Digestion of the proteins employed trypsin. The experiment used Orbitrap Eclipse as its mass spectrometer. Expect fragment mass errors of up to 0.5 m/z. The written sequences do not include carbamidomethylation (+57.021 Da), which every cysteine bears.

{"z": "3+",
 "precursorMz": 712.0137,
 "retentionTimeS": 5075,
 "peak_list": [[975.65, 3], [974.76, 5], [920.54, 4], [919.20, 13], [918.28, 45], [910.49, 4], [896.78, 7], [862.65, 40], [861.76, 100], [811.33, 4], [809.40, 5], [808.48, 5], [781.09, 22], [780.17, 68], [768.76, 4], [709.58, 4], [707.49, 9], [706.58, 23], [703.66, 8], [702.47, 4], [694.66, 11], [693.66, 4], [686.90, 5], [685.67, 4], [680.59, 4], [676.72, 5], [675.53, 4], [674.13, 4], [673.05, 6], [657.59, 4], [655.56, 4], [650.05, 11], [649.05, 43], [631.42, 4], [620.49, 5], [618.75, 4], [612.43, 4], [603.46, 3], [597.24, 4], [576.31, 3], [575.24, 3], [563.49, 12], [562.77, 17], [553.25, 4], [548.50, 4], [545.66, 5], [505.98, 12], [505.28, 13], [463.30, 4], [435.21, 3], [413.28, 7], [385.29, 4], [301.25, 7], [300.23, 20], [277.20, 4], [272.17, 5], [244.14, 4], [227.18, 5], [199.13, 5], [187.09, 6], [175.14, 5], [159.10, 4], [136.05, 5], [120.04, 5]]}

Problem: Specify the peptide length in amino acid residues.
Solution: Its length is 18 residues.

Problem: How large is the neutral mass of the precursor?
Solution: A neutral mass of 2133.019 Da follows from (m/z − 1.00728) × 3.

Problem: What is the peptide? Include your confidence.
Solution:
1) ADILYFDGDDAISYRFPR - confident

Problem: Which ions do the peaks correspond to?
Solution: 861.76 -> y14 2+; 780.17 -> y13 2+; 918.28 -> y15 2+; 649.05 -> y11 2+; 706.58 -> y12 2+; 300.23 -> b3; 562.77 -> y9 2+; 505.28 -> y8 2+; 563.49 -> b10 2+; 505.98 -> b9 2+; 187.09 -> b2; 136.05 -> Imm-Y; 120.04 -> Imm-F; 620.49 -> y10 2+; 175.14 -> y1; 808.48 -> y6-NH3; 920.54 -> y7-H2O; 159.10 -> a2; 575.24 -> y4

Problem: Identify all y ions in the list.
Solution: y1, y4, y8, y9, y10, y11, y12, y13, y14 and y15.

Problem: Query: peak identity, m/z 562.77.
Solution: The ion y9 2+ accounts for m/z 562.77: the last 9 residues (DAISYRFPR), charge 2+.